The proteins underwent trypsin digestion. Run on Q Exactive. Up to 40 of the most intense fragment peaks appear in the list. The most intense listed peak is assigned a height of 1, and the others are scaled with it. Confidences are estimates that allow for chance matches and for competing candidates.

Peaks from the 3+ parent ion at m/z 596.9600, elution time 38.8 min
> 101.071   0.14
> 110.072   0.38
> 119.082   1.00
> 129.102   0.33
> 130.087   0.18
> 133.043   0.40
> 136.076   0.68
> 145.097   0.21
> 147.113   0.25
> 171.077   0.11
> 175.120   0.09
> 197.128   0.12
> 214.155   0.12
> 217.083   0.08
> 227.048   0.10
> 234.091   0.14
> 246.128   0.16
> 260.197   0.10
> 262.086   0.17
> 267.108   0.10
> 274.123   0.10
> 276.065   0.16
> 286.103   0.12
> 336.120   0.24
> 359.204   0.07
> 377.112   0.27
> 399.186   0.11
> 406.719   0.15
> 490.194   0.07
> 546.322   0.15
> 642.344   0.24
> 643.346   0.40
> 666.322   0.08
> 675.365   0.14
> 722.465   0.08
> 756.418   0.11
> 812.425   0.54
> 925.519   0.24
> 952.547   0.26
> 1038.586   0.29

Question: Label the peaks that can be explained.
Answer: 147.113: y1 +K, 260.197: y2 +L, 546.322: y5 +GQT, 675.365: y6 +E, 812.425: y7 +H, 406.719: y7^2, 925.519: y8 +I, 1038.586: y9 +L, 262.086: b2 +TC(+57.02), 129.102: y1-H2O, 130.087: y1-NH3, 234.091: a2, 377.112: internal C(+57.02)TD, 490.194: internal TDC(+57.02)I, 101.071: imm Q, 110.072: imm H, 133.043: imm C(cam)

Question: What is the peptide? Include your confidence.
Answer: TC(+57.02)TDC(+57.02)ILIHEGQTLK, 99%

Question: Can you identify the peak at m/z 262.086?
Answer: mz=262.086; ion=b2; description=the first 2 residues (TC), charge 1+

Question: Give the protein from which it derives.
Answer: ABC transporter (TPE_1806, S5ZVG7, Treponema pedis), residues 205 to 219.